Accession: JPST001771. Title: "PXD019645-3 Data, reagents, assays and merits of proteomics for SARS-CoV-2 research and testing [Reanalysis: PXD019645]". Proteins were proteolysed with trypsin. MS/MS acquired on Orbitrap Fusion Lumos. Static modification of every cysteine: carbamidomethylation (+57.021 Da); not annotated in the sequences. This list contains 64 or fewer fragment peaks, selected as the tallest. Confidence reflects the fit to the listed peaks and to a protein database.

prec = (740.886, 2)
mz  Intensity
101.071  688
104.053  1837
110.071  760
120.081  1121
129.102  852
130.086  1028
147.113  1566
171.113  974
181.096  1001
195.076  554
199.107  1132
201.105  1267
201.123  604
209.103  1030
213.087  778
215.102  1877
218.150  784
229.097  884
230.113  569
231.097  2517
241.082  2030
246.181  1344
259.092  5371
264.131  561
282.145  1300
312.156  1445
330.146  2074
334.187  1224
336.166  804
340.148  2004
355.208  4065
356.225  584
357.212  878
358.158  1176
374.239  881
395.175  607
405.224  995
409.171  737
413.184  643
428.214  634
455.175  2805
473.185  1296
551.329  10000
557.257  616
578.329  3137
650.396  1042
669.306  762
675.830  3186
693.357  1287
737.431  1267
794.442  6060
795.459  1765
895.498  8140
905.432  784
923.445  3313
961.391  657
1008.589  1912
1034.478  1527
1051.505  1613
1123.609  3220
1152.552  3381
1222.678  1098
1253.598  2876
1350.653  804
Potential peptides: {"EEVDLTGSVPVHAK": 0.99}
Modifications: none; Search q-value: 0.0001; Precursor neutral mass: 1479.757 Da; Order taken from the database: T6-G7, P10-V11
Marked peaks:
| m/z | ion |
|---|---|
| 110.071 | immonium H |
| 129.102 | y1-H2O |
| 130.086 | y1-NH3 |
| 147.113 | y1 |
| 201.123 | y2-NH3 |
| 209.103 | internal-HA |
| 215.102 | internal-VD |
| 218.150 | y2 |
| 231.097 | a2 |
| 241.082 | b2-H2O |
| 259.092 | b2 |
| 334.187 | internal-PVH |
| 340.148 | b3-H2O |
| 355.208 | y3 |
| 358.158 | b3 |
| 405.224 | internal-PVHA |
| 455.175 | b4-H2O |
| 473.185 | b4 |
| 551.329 | y5 |
| 650.396 | y6 |
| 669.306 | b6-H2O |
| 737.431 | y7 |
| 895.498 | y9 |
| 1008.589 | y10 |
| 1123.609 | y11 |
| 1222.678 | y12 |